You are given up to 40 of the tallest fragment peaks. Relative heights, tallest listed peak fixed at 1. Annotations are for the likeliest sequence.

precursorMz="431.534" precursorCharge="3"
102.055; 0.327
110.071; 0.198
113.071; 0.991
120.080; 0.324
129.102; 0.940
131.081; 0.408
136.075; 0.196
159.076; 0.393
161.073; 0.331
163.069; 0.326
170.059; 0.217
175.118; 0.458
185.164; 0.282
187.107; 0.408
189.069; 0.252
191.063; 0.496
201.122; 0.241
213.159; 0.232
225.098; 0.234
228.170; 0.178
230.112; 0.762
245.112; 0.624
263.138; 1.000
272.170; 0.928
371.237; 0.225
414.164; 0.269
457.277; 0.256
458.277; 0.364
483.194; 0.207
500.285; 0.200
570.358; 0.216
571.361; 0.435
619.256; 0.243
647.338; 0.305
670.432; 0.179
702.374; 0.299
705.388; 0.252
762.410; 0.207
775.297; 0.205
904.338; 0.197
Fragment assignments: y1 (175.118); y2 (272.170); y3 (371.237); y4 (500.285); b4-H2O (483.194); b6-H2O (775.297); b7-H2O (904.338); a1 (102.055); imm H (110.071); imm F (120.080); imm Y (136.075)
First choice: EFSHYEEVPR
P(correct): 0.80
Neutral mass: 1291.580 Da

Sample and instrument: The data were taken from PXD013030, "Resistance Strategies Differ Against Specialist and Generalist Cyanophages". Experimental condition: organism: Synechococcus; treatment: cyanophage infection. The peptides come from proteins digested with trypsin. Fragmentation by HCD; spectra measured on Q Exactive.